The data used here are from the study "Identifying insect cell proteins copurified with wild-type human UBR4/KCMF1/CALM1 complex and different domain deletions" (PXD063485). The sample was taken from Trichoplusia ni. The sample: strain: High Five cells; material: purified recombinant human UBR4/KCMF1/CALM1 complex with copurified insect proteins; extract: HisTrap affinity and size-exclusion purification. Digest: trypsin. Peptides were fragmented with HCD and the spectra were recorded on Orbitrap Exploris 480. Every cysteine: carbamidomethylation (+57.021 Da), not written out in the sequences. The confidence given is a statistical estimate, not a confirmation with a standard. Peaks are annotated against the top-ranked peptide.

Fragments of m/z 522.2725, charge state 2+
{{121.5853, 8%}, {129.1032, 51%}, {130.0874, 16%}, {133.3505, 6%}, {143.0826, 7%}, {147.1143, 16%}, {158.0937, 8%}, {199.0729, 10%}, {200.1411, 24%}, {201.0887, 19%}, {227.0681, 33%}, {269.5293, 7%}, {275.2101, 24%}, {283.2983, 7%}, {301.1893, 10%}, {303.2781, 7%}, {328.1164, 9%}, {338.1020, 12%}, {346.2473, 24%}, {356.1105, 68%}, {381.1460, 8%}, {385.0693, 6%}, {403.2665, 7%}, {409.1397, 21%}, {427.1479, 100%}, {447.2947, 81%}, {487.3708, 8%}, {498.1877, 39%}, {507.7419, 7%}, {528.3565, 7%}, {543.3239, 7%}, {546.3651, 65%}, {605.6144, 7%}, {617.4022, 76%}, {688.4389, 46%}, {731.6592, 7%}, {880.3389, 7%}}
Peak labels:
147.1143	y1
275.2101	y2
346.2473	y3
447.2947	y4
546.3651	y5
617.4022	y6
688.4389	y7
227.0681	b2
356.1105	b3
427.1479	b4
498.1877	b5
129.1032	y1-H2O
130.0874	y1-NH3
528.3565	y5-H2O
338.1020	b3-H2O
409.1397	b4-H2O
199.0729	a2
328.1164	a3
143.0826	int AA
200.1411	int AK
201.0887	int EA
301.1893	int TAK
Rank 1: [-18.0106]-EDEAAVTAKK
Confidence: 75%
Other possibilities: none
Precursor neutral mass: 1042.530 Da